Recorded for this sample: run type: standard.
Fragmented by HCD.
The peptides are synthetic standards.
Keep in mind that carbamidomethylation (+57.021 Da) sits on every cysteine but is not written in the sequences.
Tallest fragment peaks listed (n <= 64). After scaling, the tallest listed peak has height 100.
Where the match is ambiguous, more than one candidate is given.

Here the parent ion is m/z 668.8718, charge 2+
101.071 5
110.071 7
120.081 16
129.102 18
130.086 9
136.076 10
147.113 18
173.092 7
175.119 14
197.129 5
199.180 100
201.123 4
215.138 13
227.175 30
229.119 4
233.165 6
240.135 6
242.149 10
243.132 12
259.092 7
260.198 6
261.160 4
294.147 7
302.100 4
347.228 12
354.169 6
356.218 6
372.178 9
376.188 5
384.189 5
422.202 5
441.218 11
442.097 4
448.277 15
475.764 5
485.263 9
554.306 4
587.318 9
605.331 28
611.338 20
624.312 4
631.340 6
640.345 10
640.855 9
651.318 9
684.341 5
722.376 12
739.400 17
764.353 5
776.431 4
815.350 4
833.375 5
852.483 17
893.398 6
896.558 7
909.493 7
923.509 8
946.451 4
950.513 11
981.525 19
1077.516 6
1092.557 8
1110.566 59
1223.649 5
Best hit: LIEEIQYTSIK
Estimated confidence: 99%
Next best: -
Modifications: none
Error: +0.3 ppm
Intensity explained: 62%
Bond coverage: 10 of 10
Precursor neutral mass: 1335.729 Da
Order not fixed by the main ion series: none
Identified fragments: 199.180 -> a2, 1110.566 -> y9, 227.175 -> b2, 611.338 -> y5, 981.525 -> y8, 147.113 -> y1, 129.102 -> y1-18, 739.400 -> y6, 852.483 -> y7, 448.277 -> y4, 215.138 -> IE-28 internal, 722.376 -> y6-17, 243.132 -> IE internal, 347.228 -> y3, 136.076 -> imm Y, 242.149 -> IQ internal, 372.178 -> IEE internal, 485.263 -> b4, 130.086 -> y1-17, 1092.557 -> y9-18, 259.092 -> EE internal, 356.218 -> b3, 260.198 -> y2, 1223.649 -> y10, 101.071 -> imm Q, 201.123 -> SI internal